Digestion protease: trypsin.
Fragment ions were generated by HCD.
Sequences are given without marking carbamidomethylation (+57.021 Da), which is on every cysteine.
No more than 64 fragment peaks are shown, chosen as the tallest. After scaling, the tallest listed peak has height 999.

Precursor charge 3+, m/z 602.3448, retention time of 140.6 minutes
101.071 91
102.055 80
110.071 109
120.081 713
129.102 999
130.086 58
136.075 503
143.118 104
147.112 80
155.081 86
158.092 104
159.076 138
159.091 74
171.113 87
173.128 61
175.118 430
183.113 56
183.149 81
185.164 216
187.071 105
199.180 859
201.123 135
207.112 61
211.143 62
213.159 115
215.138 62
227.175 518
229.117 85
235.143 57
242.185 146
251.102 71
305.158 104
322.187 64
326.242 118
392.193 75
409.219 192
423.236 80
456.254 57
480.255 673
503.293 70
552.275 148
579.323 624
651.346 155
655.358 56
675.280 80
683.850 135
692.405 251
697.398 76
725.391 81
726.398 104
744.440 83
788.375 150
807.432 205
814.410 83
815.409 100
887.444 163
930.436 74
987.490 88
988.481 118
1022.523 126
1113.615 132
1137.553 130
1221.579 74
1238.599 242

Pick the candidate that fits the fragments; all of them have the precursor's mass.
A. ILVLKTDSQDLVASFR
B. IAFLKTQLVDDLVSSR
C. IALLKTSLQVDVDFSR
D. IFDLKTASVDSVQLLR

A - ILVLKTDSQDLVASFR.

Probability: 99%
Interpreted peaks:
175.118 y1
322.187 y2
409.219 y3
480.255 y4
579.323 y5
692.405 y6
807.432 y7
1022.523 y9
1137.553 y10
1238.599 y11
683.850 y12 2+
227.175 b2
326.242 b3
1113.615 b10
158.092 y1-NH3
305.158 y2-NH3
392.193 y3-NH3
1221.579 y11-NH3
199.180 a2
143.118 int(VA-CO)
159.076 int(AS)
171.113 int(VA)
185.164 int(LV-CO)
201.123 int(DL-CO)
213.159 int(LV)
229.117 int(DL)
242.185 int(LK)
101.071 immonium Q
120.081 immonium F